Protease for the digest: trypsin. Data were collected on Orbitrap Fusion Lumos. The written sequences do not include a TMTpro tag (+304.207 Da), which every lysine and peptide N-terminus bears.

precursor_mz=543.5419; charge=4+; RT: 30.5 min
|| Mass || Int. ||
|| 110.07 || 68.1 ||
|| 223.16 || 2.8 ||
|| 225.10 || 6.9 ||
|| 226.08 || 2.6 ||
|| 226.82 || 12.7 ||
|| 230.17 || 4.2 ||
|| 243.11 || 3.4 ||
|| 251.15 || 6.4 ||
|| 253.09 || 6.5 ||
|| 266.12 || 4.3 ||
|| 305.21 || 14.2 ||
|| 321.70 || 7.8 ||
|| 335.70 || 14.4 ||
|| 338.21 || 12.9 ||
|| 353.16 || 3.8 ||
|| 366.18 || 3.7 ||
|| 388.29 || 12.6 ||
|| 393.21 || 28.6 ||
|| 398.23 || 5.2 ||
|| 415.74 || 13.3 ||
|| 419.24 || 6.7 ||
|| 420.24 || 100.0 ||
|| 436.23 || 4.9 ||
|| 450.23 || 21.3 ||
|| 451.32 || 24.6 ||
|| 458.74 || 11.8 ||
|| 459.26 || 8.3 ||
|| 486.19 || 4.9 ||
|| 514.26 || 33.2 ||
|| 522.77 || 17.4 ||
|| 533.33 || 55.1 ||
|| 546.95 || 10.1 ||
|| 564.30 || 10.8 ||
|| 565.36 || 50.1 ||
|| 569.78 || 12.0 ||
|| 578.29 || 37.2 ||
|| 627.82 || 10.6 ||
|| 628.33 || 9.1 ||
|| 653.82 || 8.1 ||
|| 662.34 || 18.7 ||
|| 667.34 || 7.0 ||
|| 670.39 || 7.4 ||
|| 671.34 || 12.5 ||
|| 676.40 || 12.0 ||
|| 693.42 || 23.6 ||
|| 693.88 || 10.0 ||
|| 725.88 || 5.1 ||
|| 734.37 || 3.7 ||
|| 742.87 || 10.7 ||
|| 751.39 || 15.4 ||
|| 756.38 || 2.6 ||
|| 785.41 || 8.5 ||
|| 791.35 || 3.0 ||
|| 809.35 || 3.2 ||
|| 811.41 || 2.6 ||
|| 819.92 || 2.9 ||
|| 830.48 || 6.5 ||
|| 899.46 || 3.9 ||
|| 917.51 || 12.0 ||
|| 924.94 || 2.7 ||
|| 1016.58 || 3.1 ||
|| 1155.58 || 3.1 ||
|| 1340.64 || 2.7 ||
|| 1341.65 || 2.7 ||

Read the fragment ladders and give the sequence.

The precursor has m/z 543.5419 and charge 4+, which gives a neutral mass of 2170.138 Da.

y ions, from the C-terminus, starting at water plus a proton (19.018):
y1 451.32: +432.30 = K(+304.21)
y2 565.36: +114.04 = N
y3 693.42: +128.06 = Q
y4 830.48: +137.06 = H
y5 917.51: +87.03 = S
y6 1016.58: +99.07 = V
Gap between the last y ion and the whole peptide (MH+): 1154.57 = residues left unassigned

b series, read from the N-terminus, beginning at a proton (1.007):
b1 420.24: +419.23 = D with the terminal +304.21
b2 533.33: +113.09 = L/I
b3 670.39: +137.06 = H
b4 785.41: +115.02 = D
b5 899.46: +114.05 = N
b7 1155.58: +256.12 = possibly Q + Q

Reading, N- to C-terminus: DLHDN<gap 256.12>VSHQNK (unresolved stretches are given as masses). Each L may be isoleucine.

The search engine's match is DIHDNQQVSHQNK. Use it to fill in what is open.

Gap 256.12 -> QQ (256.117)
The peptide's calculated mass is 2170.138 Da.

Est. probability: 0.99
Ions assigned:
110.07 immonium H
223.16 internal IH-CO
225.10 internal SH
243.11 internal NQ
251.15 internal IH
253.09 internal HD
266.12 internal HQ
305.21 whole tag
335.70 b3++
353.16 internal SHQ
366.18 internal IHD
393.21 b4++
415.74 y4++
420.24 b1+
450.23 b5++
451.32 y1+
459.26 y5++
486.19 internal DNQQ
514.26 b6++
533.33 b2+
546.95 y11+++
565.36 y2+
569.78 b7-NH3++
578.29 b7++
627.82 b8++
662.34 b9-H2O++
670.39 b3+
671.34 b9++
676.40 y3-NH3+
693.42 y3+
693.88 y9++
742.87 y10-NH3++
751.39 y10++
785.41 b4+
811.41 y11-NH3++
819.92 y11++
830.48 y4+
899.46 b5+
917.51 y5+
1016.58 y6+
1155.58 b7+